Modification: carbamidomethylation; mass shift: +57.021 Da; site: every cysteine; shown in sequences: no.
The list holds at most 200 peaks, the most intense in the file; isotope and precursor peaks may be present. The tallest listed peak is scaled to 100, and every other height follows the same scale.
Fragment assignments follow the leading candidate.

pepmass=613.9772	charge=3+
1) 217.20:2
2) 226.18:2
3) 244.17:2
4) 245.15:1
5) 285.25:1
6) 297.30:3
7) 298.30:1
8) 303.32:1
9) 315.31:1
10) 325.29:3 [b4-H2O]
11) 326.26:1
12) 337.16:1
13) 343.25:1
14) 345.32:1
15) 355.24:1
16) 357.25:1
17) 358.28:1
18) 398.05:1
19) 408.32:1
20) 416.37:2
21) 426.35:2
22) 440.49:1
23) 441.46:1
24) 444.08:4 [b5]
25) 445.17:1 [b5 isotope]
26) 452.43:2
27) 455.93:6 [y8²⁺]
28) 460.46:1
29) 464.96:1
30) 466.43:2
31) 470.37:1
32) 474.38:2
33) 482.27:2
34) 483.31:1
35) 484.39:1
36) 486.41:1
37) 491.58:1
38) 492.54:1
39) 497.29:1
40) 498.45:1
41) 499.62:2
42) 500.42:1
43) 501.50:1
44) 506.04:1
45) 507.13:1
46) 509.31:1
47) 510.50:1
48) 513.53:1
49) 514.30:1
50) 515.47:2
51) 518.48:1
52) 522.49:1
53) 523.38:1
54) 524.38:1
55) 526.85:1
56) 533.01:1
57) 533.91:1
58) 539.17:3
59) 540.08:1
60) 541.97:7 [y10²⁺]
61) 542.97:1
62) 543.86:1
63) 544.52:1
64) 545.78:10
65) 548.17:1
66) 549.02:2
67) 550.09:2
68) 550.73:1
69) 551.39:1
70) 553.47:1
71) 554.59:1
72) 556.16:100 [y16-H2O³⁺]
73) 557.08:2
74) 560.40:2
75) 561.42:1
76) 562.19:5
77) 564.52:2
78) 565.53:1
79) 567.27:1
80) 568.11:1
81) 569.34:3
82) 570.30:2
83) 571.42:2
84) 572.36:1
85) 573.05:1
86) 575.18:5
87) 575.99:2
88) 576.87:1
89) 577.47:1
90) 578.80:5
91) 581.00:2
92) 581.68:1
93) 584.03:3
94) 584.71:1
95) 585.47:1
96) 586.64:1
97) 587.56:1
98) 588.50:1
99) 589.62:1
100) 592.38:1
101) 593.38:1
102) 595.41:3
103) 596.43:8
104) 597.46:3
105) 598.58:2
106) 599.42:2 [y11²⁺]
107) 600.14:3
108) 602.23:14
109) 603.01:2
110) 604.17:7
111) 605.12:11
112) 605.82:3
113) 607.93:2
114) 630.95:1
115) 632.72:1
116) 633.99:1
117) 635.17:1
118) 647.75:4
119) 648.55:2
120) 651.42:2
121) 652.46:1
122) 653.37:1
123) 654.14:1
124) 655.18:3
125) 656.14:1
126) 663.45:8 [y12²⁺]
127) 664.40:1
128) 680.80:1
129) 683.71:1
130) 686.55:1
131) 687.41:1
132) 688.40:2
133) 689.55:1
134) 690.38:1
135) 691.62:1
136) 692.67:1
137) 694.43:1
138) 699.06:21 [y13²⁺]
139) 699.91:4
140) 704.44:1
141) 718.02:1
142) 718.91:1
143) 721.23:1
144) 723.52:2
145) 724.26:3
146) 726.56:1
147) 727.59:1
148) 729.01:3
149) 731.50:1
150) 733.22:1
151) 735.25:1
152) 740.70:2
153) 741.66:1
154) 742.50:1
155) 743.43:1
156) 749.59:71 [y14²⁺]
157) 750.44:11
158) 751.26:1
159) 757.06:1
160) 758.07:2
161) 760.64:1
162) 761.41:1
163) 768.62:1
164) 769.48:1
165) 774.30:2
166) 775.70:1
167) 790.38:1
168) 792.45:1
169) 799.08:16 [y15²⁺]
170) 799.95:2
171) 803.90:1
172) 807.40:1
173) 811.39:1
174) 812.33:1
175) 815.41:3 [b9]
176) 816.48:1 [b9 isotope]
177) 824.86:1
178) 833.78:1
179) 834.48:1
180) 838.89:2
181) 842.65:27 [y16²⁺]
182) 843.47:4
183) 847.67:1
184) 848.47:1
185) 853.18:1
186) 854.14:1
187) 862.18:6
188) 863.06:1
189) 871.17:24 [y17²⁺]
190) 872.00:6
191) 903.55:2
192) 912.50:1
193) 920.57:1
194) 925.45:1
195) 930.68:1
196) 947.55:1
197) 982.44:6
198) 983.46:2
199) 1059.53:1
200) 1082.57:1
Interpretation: VGSVTAQDGDEGNPRPIK (confidence 99%)
Elemental formula: C76H126N24O29
Calculated monoisotopic mass: 1838.9123 Da
Matched intensity: 48%
Bond coverage: 10 of 17
Observed mass: 1838.910 Da
Residues the ladder does not order: E11-K18

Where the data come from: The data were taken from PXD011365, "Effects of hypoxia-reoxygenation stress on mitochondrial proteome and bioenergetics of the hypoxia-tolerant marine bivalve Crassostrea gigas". The analysed material came from Magallana gigas. Conditions of this sample: material: gill mitochondria; extract: phosphoprotein-enriched mitochondrial proteins. Digestion protease: trypsin. Fragment masses are of low resolution, good to about 0.5 m/z.